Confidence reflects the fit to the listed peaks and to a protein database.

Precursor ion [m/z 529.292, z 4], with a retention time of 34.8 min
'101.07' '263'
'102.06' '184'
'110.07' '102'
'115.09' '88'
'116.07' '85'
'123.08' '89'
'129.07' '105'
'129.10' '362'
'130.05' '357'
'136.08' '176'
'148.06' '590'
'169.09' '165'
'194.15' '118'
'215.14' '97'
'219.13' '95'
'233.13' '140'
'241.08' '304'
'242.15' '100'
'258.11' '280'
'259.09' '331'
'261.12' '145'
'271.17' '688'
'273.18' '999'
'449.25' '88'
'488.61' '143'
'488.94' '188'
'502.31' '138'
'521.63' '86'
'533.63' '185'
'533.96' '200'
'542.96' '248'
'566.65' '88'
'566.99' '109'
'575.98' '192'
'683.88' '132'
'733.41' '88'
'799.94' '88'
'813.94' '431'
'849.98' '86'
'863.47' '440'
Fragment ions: {"148.06": "y1", "683.88": "b12 2+", "488.61": "b13 3+", "813.94": "b14 2+", "542.96": "b14 3+", "863.47": "b15 2+", "575.98": "b15 3+", "130.05": "y1-H2O", "258.11": "y2-H2O", "259.09": "y2-NH3", "101.07": "immonium Q", "102.06": "immonium E", "110.07": "immonium H", "136.08": "immonium Y", "488.94": "b13 3+ 13C"}
Sequence: VKDKAGPHKEIYPYVIQE
Confidence: 90%
Mods: none
Formula: C98H152N24O28
Intensity explained: 46%
Bond coverage: 5 of 17
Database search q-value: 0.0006
Source protein: Cytochrome c oxidase subunit 5A, mitochondrial (Cox5a, P12787)
Taxon: Mus musculus
Neutral mass: 2113.139 Da

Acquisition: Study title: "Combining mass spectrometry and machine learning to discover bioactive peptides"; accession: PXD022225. Sample organism: Mus musculus. Conditions of this sample: material: brain; strain: C57BL/KS; genotype: Lepr db/+; health: lean control; time: age 15 weeks. No digest: the peptides were measured without adding a protease. Fragmentation: HCD.